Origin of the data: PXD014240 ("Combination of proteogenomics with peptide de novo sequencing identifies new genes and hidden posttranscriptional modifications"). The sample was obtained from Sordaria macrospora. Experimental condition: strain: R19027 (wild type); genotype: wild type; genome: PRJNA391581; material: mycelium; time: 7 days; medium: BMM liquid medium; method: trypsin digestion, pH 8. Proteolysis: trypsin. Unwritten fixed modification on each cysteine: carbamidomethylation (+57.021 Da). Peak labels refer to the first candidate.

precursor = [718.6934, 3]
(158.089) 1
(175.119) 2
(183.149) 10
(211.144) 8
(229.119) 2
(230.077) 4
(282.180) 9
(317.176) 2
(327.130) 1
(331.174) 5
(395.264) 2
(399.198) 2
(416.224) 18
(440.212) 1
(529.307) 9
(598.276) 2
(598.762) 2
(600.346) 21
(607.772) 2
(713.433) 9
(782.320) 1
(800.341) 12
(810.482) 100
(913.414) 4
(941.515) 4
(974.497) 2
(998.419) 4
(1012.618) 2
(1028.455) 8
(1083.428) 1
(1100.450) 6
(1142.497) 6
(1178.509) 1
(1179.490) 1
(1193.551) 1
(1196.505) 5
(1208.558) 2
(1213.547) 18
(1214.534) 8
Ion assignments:
mz,ion
810.48,y8
600.35,y6
416.22,y4
1213.55,b12
800.34,b8
183.15,a2
529.31,y5
282.18,internal-PLA
713.43,y7
1028.46,b10
211.14,b2
1142.50,b11
1196.51,b12-NH3
941.52,y9
913.41,b9
230.08,internal-ND
399.20,y4-NH3
395.26,internal-PLAL
598.28,b6
175.12,y1
229.12,internal-DL
327.13,internal-PND
440.21,b4
782.32,b8-H2O
Proposed sequence: LPNDGTSDLDNAMPLALPSGR (0.90)
Matched intensity: 86% | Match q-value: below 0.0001 | Protein match: Sialidase domain-containing protein (SMACR_05858, A0A8S8ZM55) | Position in protein: 322-342 | Species: Sordaria macrospora